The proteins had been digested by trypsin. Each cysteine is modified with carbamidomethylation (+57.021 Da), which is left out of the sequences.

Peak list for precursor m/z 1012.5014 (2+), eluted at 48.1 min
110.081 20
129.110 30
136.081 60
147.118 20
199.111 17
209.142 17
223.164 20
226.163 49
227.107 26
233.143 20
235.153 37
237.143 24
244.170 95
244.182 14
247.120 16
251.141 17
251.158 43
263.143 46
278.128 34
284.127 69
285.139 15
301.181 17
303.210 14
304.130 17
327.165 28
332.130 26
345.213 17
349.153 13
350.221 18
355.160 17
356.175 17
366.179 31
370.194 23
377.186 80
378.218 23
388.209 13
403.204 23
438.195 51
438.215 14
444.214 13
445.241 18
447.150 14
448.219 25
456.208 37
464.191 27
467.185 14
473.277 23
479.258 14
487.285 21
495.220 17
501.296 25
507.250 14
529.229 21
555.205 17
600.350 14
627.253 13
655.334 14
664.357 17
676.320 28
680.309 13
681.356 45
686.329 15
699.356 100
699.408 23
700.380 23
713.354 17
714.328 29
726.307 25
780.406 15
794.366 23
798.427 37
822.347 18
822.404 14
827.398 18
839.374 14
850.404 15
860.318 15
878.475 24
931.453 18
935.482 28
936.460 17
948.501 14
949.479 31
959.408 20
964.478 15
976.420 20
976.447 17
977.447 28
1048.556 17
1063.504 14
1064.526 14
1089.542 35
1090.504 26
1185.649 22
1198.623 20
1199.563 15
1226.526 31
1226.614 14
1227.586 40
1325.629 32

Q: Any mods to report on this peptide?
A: None to report.

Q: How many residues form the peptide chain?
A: 18 residues.

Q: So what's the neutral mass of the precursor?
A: It comes to 2022.988 Da, via (m/z − 1.00728) × 2.

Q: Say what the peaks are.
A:
- y1+, 147.12
- a2+, 235.15
- y2+, 244.17
- b2+, 263.14
- int(PEG), 284.13
- int(GATP), 327.17
- y3+, 345.21
- int(YNA), 349.15
- int(LHV), 350.22
- int(PEGA), 355.16
- int(DLH), 366.18
- b3+, 377.19
- int(HLH), 388.21
- b4+, 448.22
- int(PEGAT), 456.21
- y5+, 473.28
- int(DLHL), 479.26
- int(LHLH), 501.30
- y7-H2O+, 681.36
- y7+, 699.36
- b6+, 726.31
- y8-H2O+, 780.41
- y8+, 798.43
- b7-NH3+, 822.35
- b7+, 839.37
- y9+, 935.48
- b8-NH3+, 959.41
- b8+, 976.45
- y10+, 1048.56
- b9+, 1089.54
- y11+, 1185.65
- b10+, 1226.61
- b11+, 1325.63

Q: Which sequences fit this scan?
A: VYNAYDLHLHVPEGATPK
Est. probability: 0.99

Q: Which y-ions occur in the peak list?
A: y1, y2, y3, y5, y7, y8, y9, y10 and y11.

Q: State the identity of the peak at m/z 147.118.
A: The signal at m/z 147.118 is annotated y1+: the last residue (K), charge 1+.

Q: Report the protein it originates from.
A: Lon protease (lon, P55995, Helicobacter pylori), residues 720 to 737.

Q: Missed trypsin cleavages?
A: Zero.